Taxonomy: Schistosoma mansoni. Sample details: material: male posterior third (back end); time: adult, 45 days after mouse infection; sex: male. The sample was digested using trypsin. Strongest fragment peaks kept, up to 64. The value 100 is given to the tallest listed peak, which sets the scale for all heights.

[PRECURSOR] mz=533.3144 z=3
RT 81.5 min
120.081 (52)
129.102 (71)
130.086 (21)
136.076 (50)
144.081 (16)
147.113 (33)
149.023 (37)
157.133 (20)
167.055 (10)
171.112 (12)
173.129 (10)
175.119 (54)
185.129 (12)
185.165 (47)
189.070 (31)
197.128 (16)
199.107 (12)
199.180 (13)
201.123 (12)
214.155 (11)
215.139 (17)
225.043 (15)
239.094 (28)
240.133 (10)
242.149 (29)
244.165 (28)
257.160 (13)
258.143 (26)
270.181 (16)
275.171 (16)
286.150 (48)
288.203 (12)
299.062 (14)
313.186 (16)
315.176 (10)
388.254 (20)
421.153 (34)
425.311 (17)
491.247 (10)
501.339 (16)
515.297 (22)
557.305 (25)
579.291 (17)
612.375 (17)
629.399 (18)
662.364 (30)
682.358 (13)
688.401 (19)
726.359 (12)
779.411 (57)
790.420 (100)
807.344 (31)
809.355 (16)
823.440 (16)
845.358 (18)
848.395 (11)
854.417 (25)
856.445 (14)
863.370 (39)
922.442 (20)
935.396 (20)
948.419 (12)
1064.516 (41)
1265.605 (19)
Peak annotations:
147.11: y1+ +K
275.17: y2+ +Q
388.25: y3+ +I
501.34: y4+ +I
629.40: y5+ +Q
557.31: b6+
856.45: b9+ +LDA
129.10: y1-H2O+
130.09: y1-NH3+
257.16: y2-H2O+
258.14: y2-NH3+
612.38: y5-NH3+
Candidate sequences:
  LKGSGNLDAIQIIQK, 90%
Modifications: none | Precursor mass error: +0.9 ppm | Bonds covered: 7 of 14 | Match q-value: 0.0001 | Protein match: T-complex protein 1 subunit beta (G4VQK1) | Protein positions: 142-156 | Order taken from the database: L1-N6, L7-A9
Further peaks fit a co-eluting peptide: VLGAFGLSM[+15.9949]R (2+, m/z 533.79): y1+ 175.12, b3+ 270.18, y5+ 579.29, y6+ 726.36, y8+ 854.42